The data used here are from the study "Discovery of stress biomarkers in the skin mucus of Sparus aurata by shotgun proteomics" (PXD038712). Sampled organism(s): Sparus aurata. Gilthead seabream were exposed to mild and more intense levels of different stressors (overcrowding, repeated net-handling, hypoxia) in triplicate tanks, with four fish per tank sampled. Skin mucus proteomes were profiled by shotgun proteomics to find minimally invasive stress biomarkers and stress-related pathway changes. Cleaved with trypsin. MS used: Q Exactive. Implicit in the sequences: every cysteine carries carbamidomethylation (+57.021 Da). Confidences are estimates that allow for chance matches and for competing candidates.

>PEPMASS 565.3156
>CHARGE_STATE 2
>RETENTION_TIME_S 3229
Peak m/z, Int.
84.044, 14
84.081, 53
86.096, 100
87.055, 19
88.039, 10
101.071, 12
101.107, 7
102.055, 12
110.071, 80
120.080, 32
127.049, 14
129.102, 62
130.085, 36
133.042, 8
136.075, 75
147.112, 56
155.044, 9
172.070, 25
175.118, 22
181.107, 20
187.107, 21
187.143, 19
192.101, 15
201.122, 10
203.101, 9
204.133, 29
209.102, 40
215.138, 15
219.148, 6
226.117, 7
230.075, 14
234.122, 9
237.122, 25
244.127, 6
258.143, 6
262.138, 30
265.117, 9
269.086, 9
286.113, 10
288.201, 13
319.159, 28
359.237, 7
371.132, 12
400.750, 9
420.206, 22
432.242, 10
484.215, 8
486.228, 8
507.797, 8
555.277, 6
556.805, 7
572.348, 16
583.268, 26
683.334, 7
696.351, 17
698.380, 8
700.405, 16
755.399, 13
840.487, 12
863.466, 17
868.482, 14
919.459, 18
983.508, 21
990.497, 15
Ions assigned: y1 +K (147.112); y2 +D (262.138); y4 +GL (432.242); y7++ +RIV (400.750); y9++ +VD (507.797); b4 (486.228); b6 +IV (698.380); b7 +G (755.399); b8 +L (868.482); b9 +D (983.508); y1-H2O (129.102); y1-NH3 (130.085); y2-H2O (244.127); a1 (88.039); a2 (187.107); a8 (840.487); K-NH3 immonium (84.081); L/I immonium (86.096); K immonium (101.107)
Best match: DVDRIVGLDK (prob. 99%)
Modifications: none; Calculated monoisotopic mass: 1128.6139 Da; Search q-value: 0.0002; Protein: Myosin-9 (MYH9, A0A671YIK9); Species: Sparus aurata; Neutral mass: 1128.617 Da